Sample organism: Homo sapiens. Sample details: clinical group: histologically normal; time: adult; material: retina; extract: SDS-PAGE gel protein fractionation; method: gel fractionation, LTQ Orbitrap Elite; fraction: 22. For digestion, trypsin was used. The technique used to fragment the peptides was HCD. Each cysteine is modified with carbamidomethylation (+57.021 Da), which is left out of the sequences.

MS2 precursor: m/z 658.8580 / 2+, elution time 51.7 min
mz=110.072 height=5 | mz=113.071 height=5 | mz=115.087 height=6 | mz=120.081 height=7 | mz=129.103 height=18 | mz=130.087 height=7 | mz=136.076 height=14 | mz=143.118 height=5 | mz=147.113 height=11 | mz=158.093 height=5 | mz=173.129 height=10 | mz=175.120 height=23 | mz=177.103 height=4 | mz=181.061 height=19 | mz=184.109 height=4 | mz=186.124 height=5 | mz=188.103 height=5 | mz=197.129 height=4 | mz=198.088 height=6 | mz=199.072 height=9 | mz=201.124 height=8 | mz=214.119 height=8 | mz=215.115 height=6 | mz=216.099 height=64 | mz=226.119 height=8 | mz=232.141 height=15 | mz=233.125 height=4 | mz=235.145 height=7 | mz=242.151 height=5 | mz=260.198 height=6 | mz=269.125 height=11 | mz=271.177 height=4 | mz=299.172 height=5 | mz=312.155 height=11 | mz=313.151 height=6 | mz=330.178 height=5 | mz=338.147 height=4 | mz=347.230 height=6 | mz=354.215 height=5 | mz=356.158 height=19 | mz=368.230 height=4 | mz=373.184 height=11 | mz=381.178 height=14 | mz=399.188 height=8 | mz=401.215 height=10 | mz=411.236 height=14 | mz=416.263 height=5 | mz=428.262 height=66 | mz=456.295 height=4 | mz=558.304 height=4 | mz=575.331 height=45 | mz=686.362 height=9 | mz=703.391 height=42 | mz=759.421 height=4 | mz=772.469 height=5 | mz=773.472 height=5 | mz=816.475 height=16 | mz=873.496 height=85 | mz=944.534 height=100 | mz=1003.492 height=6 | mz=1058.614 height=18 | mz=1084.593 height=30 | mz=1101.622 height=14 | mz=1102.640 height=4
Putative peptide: [+42.0106]-SSRAGLQFPVGR, probability 99%
Molecular formula: C57H93N19O17
Theoretical neutral mass: 1315.6997 Da
Mass error: +1.3 ppm
Matched intensity: 54%
Backbone bonds with an ion: 8 of 11
Measured neutral mass: 1315.701 Da
Peak annotations: 120.081 [F immonium]; 158.093 [y1-NH3]; 175.120 [y1]; 197.129 [PV internal]; 199.072 [b2-H2O]; 215.115 [y2-NH3]; 232.141 [y2]; 242.151 [LQ internal]; 299.172 [GLQ internal]; 356.158 [b3-NH3]; 373.184 [b3]; 411.236 [y4-NH3]; 428.262 [y4]; 558.304 [y5-NH3]; 575.331 [y5]; 686.362 [y6-NH3]; 703.391 [y6]; 816.475 [y7]; 873.496 [y8]; 944.534 [y9]